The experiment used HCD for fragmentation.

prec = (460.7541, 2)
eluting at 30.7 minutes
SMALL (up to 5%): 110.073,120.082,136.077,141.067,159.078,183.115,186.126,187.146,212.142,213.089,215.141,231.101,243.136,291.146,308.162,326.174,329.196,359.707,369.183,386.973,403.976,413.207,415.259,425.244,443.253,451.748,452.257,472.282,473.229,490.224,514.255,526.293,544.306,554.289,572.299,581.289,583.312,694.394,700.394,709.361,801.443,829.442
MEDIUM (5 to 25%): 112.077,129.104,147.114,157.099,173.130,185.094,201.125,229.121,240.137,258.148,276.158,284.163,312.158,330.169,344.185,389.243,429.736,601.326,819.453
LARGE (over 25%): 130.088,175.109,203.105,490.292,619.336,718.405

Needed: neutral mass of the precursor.
919.494 Da, the result of (m/z minus 1.00728) times 2.

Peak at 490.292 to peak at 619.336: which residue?
Gap of 129.044 observed, consistent with residue mass 129.043 for glutamate (E).

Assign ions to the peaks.
y1 +K = 147.11; y2 +E = 276.16; y3 +L = 389.24; y4 +T = 490.29; y5 +E = 619.34; y6 +V = 718.41; y6^2 = 359.71; y7 +T = 819.45; b2 +TT = 203.11; y1-H2O = 129.10; y1-NH3 = 130.09; y2-H2O = 258.15; y4-H2O = 472.28; y5-H2O = 601.33; y6-H2O = 700.39; y7-H2O = 801.44; b2-H2O = 185.09; b3-H2O = 284.16; b4-H2O = 413.21; b5-H2O = 514.26; a2 = 175.11; precursor-H2O^2 = 451.75; int(TV-CO) = 173.13; int(TV-H2O) = 183.12; int(TL-CO) = 187.15; int(TV) = 201.13; int(ET-H2O) = 213.09; int(TL) = 215.14; int(VE) = 229.12; int(ET) = 231.10; int(LE) = 243.14; int(TVE-H2O) = 312.16; int(ETL-H2O) = 326.17; int(TVE) = 330.17; int(ETL) = 344.19; int(VETL) = 443.25; int(ETLE) = 473.23

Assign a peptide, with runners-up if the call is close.
TTVETLEK
Confidence: very strong, 99%

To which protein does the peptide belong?
Ubiquitin carboxyl-terminal hydrolase 11 (USP11, P51784), residues 789 to 796.